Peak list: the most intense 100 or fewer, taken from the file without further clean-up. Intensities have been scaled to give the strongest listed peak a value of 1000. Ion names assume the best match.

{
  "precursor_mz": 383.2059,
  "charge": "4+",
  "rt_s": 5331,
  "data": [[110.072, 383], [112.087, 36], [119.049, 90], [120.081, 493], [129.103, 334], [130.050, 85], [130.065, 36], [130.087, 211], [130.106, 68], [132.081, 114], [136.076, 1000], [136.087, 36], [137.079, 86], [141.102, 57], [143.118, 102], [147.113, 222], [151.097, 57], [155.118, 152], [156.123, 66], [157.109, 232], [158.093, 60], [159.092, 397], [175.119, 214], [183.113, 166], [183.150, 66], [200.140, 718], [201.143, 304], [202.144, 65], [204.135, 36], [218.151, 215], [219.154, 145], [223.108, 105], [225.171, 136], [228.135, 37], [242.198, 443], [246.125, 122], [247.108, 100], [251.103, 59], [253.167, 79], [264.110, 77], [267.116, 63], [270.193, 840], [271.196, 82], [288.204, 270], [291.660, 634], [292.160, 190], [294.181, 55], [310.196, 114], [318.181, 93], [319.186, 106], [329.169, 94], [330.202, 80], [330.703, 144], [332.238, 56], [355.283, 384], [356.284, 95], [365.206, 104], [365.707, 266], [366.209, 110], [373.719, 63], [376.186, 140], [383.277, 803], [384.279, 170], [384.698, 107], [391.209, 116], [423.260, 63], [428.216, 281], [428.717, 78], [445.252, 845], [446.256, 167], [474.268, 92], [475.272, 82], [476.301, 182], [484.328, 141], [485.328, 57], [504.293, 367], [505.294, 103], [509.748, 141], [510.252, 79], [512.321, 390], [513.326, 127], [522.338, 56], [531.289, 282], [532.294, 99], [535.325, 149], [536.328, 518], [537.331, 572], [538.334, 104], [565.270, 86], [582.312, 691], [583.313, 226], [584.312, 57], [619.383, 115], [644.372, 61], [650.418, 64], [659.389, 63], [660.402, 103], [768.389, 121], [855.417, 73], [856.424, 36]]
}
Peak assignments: 175.119 = y1 +R | 445.252 = y4 +GNV | 582.312 = y5 +H | 291.660 = y5^2 | 768.389 = y6 +W | 855.417 = y7 +S | 428.216 = y7^2 | 509.748 = y8^2 +Y | 270.193 = b2 +RL | 512.321 = b4 +LE | 157.109 = y1-H2O | 158.093 = y1-NH3 | 376.186 = y6-NH3^2 | 253.167 = b2-NH3 | 242.198 = a2 | 355.283 = a3 | 484.328 = a4 | 223.108 = int. YS-CO | 251.103 = int. YS | 110.072 = imm(H) | 112.087 = imm(R-NH3) | 136.076 = imm(Y) | 159.092 = imm(W) | 137.079 = imm(Y) 13C | 271.196 = b2 13C | 292.160 = y5^2 13C | 356.284 = a3 13C | 428.717 = y7^2 13C | 446.256 = y4 13C | 485.328 = a4 13C | 510.252 = y8^2 13C | 513.326 = b4 13C | 583.313 = y5 13C | 584.312 = y5 13C2 | 856.424 = y7 13C
Suggested sequence: RLLEYSWHGNVR, probability 0.99
Molecular formula: C69H104N22O18 | Precursor error: +3.0 ppm | Matched intensity: 47%

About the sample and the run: Conditions of this sample: organism: Helicobacter pylori. Digestion was done with trypsin.